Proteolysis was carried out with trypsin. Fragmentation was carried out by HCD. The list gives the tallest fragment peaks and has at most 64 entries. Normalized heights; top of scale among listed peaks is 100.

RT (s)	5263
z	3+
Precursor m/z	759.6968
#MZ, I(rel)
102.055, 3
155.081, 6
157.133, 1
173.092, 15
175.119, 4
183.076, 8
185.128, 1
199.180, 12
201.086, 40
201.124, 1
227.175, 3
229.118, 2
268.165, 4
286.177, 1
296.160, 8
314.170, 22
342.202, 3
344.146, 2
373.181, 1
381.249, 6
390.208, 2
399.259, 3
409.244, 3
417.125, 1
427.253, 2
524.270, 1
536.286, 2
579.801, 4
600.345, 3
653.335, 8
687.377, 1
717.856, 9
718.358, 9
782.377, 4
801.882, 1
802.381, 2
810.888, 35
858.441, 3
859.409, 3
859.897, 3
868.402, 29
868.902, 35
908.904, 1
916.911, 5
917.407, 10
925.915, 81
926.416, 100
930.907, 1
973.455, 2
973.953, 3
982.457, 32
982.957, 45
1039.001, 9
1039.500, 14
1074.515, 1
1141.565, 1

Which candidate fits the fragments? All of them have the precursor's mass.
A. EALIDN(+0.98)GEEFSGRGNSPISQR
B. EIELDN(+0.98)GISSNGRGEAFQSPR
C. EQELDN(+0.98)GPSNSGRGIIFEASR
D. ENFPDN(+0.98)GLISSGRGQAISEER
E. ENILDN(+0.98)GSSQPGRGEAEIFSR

Candidate A. Matched b and y ions by option: 19 for A, 3 for B, 2 for C, 2 for D and 2 for E.

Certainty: 99%
Marked peaks: a1 = 102.055, AL-CO internal = 157.133, a2 = 173.092, y1 = 175.119, b2-H2O = 183.076, AL internal = 185.128, LI-CO internal = 199.180, b2 = 201.086, IS internal = 201.124, LI internal = 227.175, ID internal = 229.118, a3 = 286.177, b3-H2O = 296.160, b3 = 314.170, LID internal = 342.202, IDN(+0.98) internal = 344.146, y3-NH3 = 373.181, y3 = 390.208, a4 = 399.259, b4-H2O = 409.244, DN(+0.98)GE internal = 417.125, b4 = 427.253, b5-H2O = 524.270, y10^2+ = 536.286, y11^2+ = 579.801, y5 = 600.345, y12^2+ = 653.335, y6 = 687.377, y13^2+ = 717.856, y13^2+ isotope = 718.358, y14^2+ = 782.377, y15-H2O^2+ = 801.882, y15-NH3^2+ = 802.381, y15^2+ = 810.888, y8 = 858.441, y16^2+ = 868.402, y16^2+ isotope = 868.902, y17-H2O^2+ = 916.911, y17-NH3^2+ = 917.407, y17^2+ = 925.915, y17^2+ isotope = 926.416, y18-H2O^2+ = 973.455, y18-H2O^2+ isotope = 973.953, y18^2+ = 982.457, y18^2+ isotope = 982.957, y19^2+ = 1039.001, y19^2+ isotope = 1039.500, y20^2+ = 1074.515, y11-NH3 = 1141.565